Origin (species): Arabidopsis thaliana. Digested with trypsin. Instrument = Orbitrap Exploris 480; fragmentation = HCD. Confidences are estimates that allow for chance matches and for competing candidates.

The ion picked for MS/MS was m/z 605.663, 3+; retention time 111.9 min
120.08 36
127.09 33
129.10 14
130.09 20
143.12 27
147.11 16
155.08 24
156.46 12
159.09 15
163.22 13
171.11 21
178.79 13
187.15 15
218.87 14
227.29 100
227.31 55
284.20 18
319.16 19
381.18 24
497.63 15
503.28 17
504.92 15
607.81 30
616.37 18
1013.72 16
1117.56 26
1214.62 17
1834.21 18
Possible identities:
#1 GIIFLGPPADSMIALGDK (90%)
Mods: none
Chemical formula: C83H135N19O24S
Calculated mass: 1813.9648 Da
Cleavages seen: 8 of 17
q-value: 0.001
Measured neutral mass: 1813.967 Da
Order not shown by the fragments: G1-I2, F4-G6, P8-M12, A14-L15, G16-D17
Annotation: y1 147.11 | y3 319.16 | y5 503.28 | y6 616.37 | y11 1117.56 | y12 1214.62 | y12^2 607.81 | b2 171.11 | b3 284.20 | y1-H2O 129.10 | y1-NH3 130.09 | a2 143.12 | GP-CO internal 127.09 | GP internal 155.08 | PPAD internal 381.18 | F immonium 120.08